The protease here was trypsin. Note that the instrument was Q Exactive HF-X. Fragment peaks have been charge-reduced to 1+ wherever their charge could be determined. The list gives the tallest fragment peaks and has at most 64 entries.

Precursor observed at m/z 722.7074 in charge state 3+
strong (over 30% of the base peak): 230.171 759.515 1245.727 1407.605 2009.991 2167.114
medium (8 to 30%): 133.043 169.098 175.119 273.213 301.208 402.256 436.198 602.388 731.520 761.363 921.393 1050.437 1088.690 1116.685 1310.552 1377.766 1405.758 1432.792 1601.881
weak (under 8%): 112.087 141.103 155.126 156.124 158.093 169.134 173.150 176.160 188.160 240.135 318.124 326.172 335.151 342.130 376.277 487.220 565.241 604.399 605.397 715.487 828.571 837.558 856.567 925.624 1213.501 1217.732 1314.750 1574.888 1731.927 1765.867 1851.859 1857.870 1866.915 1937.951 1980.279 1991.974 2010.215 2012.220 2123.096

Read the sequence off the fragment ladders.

The 3+ precursor at m/z 722.7074 corresponds to a neutral mass of 2165.100 Da.

Here is the y series, read from the C-terminus and starting from water plus a proton (19.018):
y1 175.119: +156.101 = R
y2 335.151: +160.032 = C(+57.02)
y3 436.198: +101.047 = T
y4 565.241: +129.043 = E
y6 761.363: +196.122 = a gap that fits P + V (order open)
y7 921.393: +160.030 = C(+57.02)
y8 1050.437: +129.044 = E
y9 1213.501: +163.064 = Y
y10 1310.552: +97.051 = P
y11 1407.605: +97.053 = P
Delta (MH+ - last y): 758.50 = an unresolved gap

b series (read from the N-terminus; start 1.007, a proton):
b1 301.208: +300.201 = A with the terminal +229.16
b2 402.256: +101.048 = T
b3 759.515: +357.259 = K(+229.16)
b4 856.567: +97.052 = P
b6 1116.685: +260.118 = a gap that fits L/I + M(+15.99), or P + Y (order open)
b7 1245.727: +129.042 = E
b8 1405.758: +160.031 = C(+57.02)
b10 1601.881: +196.123 = a gap that fits P + V (order open)

Together the steps give [TMT6plex]-ATK[TMT6plex]PPYEC[Carbamidomethyl]{196.123}ETC[Carbamidomethyl]R, with each open stretch written as its mass.

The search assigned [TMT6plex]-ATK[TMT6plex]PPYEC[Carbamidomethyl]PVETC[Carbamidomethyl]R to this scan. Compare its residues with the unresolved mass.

196.123 = PV (calculated 196.121)
Total: 2165.101 Da calculated, 2165.100 Da from the precursor.

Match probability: 99%
Assigned peaks:
230.17  intact tag
1407.61  y11
759.52  b3
1245.73  b7
731.52  a3
1405.76  b8
761.36  y6
175.12  y1
1377.77  a8
1088.69  a6
1310.55  y10
436.20  y3
921.39  y7
1116.69  b6
301.21  b1
402.26  b2
273.21  a1
133.04  imm. C(cam)
1601.88  b10
1050.44  y8
1217.73  a7
318.12  y2-NH3
856.57  b4
565.24  y4
1213.50  y9
158.09  y1-NH3
112.09  imm. R-NH3
487.22  internal PPYE
828.57  a4
335.15  y2
326.17  internal PVE